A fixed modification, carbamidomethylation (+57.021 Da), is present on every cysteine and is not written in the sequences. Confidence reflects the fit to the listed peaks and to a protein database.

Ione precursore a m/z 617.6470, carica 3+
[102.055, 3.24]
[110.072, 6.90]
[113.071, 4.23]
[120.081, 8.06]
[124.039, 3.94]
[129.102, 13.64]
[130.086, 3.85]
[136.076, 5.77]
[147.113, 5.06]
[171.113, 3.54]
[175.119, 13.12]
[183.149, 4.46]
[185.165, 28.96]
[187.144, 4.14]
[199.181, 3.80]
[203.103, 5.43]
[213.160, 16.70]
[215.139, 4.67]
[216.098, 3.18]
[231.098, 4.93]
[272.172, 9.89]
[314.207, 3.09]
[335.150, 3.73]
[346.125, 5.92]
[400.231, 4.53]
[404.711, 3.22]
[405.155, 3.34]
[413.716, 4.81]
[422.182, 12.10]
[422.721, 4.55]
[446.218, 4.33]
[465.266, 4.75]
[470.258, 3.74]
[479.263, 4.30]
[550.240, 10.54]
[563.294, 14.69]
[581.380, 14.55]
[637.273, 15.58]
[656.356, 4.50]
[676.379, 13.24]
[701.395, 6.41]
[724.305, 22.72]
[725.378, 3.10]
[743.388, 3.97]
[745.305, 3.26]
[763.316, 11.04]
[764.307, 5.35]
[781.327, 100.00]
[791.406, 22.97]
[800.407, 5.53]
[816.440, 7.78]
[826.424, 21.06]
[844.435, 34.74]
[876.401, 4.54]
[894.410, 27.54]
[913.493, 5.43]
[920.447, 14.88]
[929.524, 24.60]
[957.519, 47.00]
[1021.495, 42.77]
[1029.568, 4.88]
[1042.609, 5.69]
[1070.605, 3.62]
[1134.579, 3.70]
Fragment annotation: 175.119 is y1; 335.150 is y2; 422.182 is y3; 550.240 is y4; 637.273 is y5; 724.305 is y6; 781.327 is y7; 894.410 is y8; 446.218 is b4; 656.356 is b6; 743.388 is b7; 844.435 is b8; 422.721 is b8++; 957.519 is b9; 479.263 is b9++; 1070.605 is b10; 405.155 is y3-NH3; 763.316 is y7-H2O; 764.307 is y7-NH3; 876.401 is y8-H2O; 725.378 is b7-H2O; 826.424 is b8-H2O; 413.716 is b8-H2O++; 470.258 is b9-H2O++; 816.440 is a8; 929.524 is a9; 1042.609 is a10; 171.113 is int. IG; 187.144 is int. TL-CO; 215.139 is int. TL; 216.098 is int. SQ
Rank 1: GMTRPLSTLIGSSQSCR
Match confidence: secure
Mods: only the fixed ones; Elemental formula: C74H131N25O26S2; Monoisotopic mass: 1849.9139 Da; Share of listed intensity explained: 58%; Cleavages seen: 12 of 16; Observed mass: 1849.919 Da
Another precursor seems to contribute: VLTEDIYQPR, 2+, precursor 617.33. Ions: 213.160 is b2; 272.172 is y2; 314.207 is b3; 400.231 is y3; 563.294 is y4; 676.379 is y5; 791.406 is y6; 920.447 is y7; 1021.495 is y8; 1134.579 is y9

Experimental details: Proteins were cut into peptides with trypsin. MS instrument: Q Exactive HF-X.